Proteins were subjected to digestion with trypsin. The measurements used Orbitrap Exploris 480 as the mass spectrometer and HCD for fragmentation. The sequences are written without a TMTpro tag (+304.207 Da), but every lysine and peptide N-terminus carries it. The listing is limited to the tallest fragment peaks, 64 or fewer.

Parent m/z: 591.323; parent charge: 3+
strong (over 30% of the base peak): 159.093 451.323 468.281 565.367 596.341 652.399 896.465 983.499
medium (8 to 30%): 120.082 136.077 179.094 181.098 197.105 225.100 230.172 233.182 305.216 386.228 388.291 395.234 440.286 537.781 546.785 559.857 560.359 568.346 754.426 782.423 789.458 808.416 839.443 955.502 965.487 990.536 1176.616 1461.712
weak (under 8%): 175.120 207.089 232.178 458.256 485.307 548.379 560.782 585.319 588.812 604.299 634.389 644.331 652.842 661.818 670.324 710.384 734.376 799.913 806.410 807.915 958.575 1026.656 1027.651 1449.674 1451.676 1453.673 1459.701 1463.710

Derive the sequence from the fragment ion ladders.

Given a precursor m/z of 591.323 and a charge of 3+, the neutral mass equals 1770.947 Da.

Series: y; read from: C-terminus; start: water plus a proton (19.018):
y1 451.323: +432.305 = K(+304.21)
y2 565.367: +114.044 = N
y3 652.399: +87.032 = S
y4 789.458: +137.059 = H
y? 990.536: +201.078 = a gap, perhaps N + S
y? 1176.616: +186.080 = W
From: last y ion; to: whole peptide (MH+); difference: 595.34 = a gap, perhaps Q + Y, after taking off the terminal +304.21

b ladder (N-terminus first), start = proton (1.007):
b1 468.281: +467.274 = Y with the terminal +304.21
b2 596.341: +128.060 = Q
b3 782.423: +186.082 = W
b4 839.443: +57.020 = G
b5 896.465: +57.022 = G
b6 983.499: +87.034 = S

Peptide match YQWGGSHSNK; calc. mass 1770.930 Da.

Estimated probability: 0.99
Assigned peaks: 451.323 (y1), 565.367 (y2), 652.399 (y3), 789.458 (y4), 395.234 (y4++), 990.536 (y7), 1176.616 (y8), 588.812 (y8++), 652.842 (y9++), 468.281 (b1), 596.341 (b2), 782.423 (b3), 839.443 (b4), 896.465 (b5), 983.499 (b6), 560.782 (b7++), 604.299 (b8++), 634.389 (y3-H2O), 386.228 (y4-H2O++), 458.256 (y6-H2O++), 644.331 (y9-NH3++), 965.487 (b6-H2O), 440.286 (a1), 568.346 (a2), 754.426 (a3), 955.502 (a6), 585.319 (parent-H2O+++), 197.105 (internal SH-CO), 207.089 (internal SH-H2O), 225.100 (internal SH), 136.077 (imm(Y)), 159.093 (imm(W)), 305.216 (whole tag)